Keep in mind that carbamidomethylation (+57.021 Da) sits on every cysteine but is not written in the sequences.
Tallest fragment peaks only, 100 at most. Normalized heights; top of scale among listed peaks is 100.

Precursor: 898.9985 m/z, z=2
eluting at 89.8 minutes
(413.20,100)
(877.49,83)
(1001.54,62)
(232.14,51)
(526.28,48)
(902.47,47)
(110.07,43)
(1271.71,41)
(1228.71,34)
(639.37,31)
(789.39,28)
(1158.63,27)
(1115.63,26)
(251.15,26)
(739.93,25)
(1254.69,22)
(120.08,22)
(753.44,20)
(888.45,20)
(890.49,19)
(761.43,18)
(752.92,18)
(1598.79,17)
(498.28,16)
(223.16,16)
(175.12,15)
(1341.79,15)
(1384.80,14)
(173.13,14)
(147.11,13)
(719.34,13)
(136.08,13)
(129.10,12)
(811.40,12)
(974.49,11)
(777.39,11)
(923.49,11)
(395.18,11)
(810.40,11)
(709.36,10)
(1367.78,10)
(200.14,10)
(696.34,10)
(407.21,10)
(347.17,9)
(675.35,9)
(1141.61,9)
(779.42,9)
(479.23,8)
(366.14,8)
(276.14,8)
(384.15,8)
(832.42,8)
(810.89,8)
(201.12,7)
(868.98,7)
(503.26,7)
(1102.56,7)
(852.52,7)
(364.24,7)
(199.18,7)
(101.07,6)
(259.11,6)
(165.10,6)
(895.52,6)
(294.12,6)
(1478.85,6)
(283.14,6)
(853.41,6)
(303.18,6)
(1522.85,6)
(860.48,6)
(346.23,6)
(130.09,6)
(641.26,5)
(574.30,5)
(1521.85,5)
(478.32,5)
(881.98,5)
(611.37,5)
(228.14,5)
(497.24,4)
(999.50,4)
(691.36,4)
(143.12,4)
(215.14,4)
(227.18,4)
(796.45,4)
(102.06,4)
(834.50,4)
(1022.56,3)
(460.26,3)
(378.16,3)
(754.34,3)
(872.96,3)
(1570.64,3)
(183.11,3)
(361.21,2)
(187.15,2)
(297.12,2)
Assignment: FQHILR[+0.9840]VLNTNIDGR
ID confidence: very strong, 99%
Next best: none close
Backbone bonds with an ion: 13 of 14; Protein match: Small ribosomal subunit protein uS13 (RPS18, P62269); Protein positions: 9-23; Precursor neutral mass: 1795.982 Da
Peaks accounted for: Imm-Q = 101.07, Imm-H = 110.07, Imm-F = 120.08, y1 = 175.12, int. IL-CO = 199.18, int. LN-CO = 200.14, int. HI-CO = 223.16, int. IL = 227.18, int. LN = 228.14, y2 = 232.14, int. HI = 251.15, b2-NH3 = 259.11, b2 = 276.14, y3 = 347.17, int. HIL = 364.24, b3-H2O = 395.18, b3 = 413.20, y4 = 460.26, a4 = 498.28, b4 = 526.28, y5 = 574.30, a5 = 611.37, b5 = 639.37, y6 = 675.35, y13-NH3++ = 752.92, y13++ = 761.43, y7 = 789.39, b6 = 796.45, precursor-NH3++ = 890.49, b7 = 895.52, y8 = 902.47, y9 = 1001.54, y10-NH3 = 1141.61, y10 = 1158.63, y11-NH3 = 1254.69, y11 = 1271.71, y12-NH3 = 1367.78, y12 = 1384.80, y13 = 1521.85, y13 M+1 = 1522.85

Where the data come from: The sample analysed here came from Homo sapiens. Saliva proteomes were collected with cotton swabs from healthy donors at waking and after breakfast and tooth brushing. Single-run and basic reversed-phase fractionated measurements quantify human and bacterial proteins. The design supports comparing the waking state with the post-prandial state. The sample: material: saliva; clinical group: healthy; fraction: 1. The protease used was trypsin. Spectra were acquired by HCD fragmentation.